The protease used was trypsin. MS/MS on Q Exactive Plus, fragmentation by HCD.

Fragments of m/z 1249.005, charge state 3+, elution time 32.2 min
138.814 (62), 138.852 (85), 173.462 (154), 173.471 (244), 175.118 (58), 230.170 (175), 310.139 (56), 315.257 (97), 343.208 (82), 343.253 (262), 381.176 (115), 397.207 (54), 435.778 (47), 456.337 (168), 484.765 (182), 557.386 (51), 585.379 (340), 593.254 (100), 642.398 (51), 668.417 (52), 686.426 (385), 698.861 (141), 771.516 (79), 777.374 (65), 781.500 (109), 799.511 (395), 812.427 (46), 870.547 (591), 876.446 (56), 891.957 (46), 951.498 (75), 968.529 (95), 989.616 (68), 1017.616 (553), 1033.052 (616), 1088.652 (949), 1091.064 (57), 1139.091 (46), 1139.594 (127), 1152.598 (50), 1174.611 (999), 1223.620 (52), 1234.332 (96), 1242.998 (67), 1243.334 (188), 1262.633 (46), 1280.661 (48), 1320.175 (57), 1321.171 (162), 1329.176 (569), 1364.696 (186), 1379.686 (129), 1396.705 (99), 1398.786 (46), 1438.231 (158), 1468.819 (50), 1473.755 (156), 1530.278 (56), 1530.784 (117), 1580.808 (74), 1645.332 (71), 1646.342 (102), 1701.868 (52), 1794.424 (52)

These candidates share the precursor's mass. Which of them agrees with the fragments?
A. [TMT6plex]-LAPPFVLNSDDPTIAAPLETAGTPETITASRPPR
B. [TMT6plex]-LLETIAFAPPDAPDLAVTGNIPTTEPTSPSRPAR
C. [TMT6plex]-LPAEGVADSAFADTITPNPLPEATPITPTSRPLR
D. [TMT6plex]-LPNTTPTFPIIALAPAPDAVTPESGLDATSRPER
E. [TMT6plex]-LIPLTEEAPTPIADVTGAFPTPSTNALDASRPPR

Option: B; peptide: [TMT6plex]-LLETIAFAPPDAPDLAVTGNIPTTEPTSPSRPAR. Tally of matched b and y ions: 3 for A, 28 for B, 4 for C, 3 for D and 5 for E.

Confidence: high, 99%
Explained peaks: 175.118 is y1, 230.170 is whole tag, 310.139 is internal PPD, 315.257 is a1, 343.208 is y3, 343.253 is b1, 381.176 is internal APPD, 397.207 is internal APDL, 456.337 is b2, 484.765 is y9(2+), 557.386 is a3, 585.379 is b3, 593.254 is internal PPDAPD, 668.417 is b4-18, 686.426 is b4, 698.861 is y13(2+), 771.516 is a5, 781.500 is b5-18, 799.511 is b5, 812.427 is y15(2+), 870.547 is b6, 951.498 is y9-17, 968.529 is y9, 989.616 is a7, 1017.616 is b7, 1033.052 is y20(2+), 1088.652 is b8, 1139.091 is y22(2+), 1174.611 is y23(2+), 1223.620 is y24-17(2+), 1242.998 is parent-18(3+), 1243.334 is parent-17(3+), 1280.661 is y25(2+), 1320.175 is y26-18(2+), 1329.176 is y26(2+), 1364.696 is y27(2+), 1379.686 is y13-17, 1396.705 is y13, 1438.231 is y28(2+), 1468.819 is b12, 1473.755 is y29(2+), 1530.278 is y30(2+), 1530.784 is y30(2+) M+1, 1580.808 is y31(2+), 1645.332 is y32(2+), 1701.868 is y33(2+)